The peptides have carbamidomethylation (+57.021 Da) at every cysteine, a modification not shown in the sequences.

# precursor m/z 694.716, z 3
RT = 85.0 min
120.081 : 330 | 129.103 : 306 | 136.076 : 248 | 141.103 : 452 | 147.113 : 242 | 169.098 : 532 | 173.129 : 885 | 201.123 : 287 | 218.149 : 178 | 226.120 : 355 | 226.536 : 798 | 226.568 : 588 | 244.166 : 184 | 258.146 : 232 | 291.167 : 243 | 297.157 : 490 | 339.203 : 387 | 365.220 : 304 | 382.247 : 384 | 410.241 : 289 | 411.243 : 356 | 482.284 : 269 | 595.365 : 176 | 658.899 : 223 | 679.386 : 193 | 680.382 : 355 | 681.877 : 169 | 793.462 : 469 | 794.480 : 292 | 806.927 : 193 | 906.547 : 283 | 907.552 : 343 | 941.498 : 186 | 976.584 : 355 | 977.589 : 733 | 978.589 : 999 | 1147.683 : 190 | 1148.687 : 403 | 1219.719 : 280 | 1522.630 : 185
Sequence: SLGLVYSSVESLKESIVSGK [90%]
Formula: C92H156N22O32
Calculated monoisotopic mass: 2081.1256 Da
Intensity explained: 20%
Protein: Histidine biosynthesis trifunctional protein (FOMPIDRAFT_1115473, S8EFG9)
Location: 208-227
Labelled peaks: 147.113 (y1) | 291.167 (y3) | 681.877 (y13++) | 806.927 (y15++) | 201.123 (b2) | 258.146 (b3) | 129.103 (y1-H2O) | 173.129 (a2) | 136.076 (immonium Y)
Likely co-fragmented peptide: APAGIAILGSGIFAK, charge 2, m/z 693.41; its peaks: 169.098 (b2) | 218.149 (y2) | 297.157 (b4) | 365.220 (y3) | 410.241 (b5) | 976.584 (y10)

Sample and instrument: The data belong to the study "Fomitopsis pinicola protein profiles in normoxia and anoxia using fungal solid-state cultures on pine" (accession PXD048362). Organism(s): Fomitopsis pinicola. Enzymatic digestion was performed using trypsin. Recorded on Orbitrap Exploris 480.